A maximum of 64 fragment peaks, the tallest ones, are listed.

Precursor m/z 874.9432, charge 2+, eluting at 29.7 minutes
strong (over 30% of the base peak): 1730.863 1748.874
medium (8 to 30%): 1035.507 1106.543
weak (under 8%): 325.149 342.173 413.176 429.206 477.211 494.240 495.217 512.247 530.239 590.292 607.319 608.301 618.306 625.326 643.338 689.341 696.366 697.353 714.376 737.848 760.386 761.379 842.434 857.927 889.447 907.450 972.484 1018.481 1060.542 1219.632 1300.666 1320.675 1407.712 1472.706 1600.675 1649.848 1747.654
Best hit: QNVSTIAQFAANDEIK
Assignment confidence: secure
Runners-up: none
Formula: C75H121N21O27
Calculated mass: 1747.8741 Da
Error: -1.3 ppm
Backbone bonds with an ion: 9 of 15
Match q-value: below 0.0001
Source protein: NADPH--cytochrome P450 reductase (cprA, A0A9W4XST6)
Location: 382-397
Precursor neutral mass: 1747.872 Da
Residues whose order the peaks leave open: Q1-V3, N12-K16
Interpreted peaks: y5 618.306, y6 689.341, y7 760.386, y8 907.450, y9 1035.507, y10 1106.543, y11 1219.632, y12 1320.675, y13 1407.712, b3 342.173, b4 429.206, b6 643.338, b7 714.376, b8 842.434, b10 1060.542, y8-H2O 889.447, y9-NH3 1018.481, b3-NH3 325.149, b5-H2O 512.247, b6-H2O 625.326, b7-H2O 696.366, b7-NH3 697.353, b9-NH3 972.484, p 1748.874

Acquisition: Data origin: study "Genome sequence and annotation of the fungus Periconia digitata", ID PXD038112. Derived from Periconia digitata. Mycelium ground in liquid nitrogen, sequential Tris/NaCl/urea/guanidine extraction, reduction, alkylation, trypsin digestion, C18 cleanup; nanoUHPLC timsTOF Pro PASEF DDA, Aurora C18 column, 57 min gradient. enzyme=trypsin. The mass spectrometer used for acquisition was timsTOF Pro.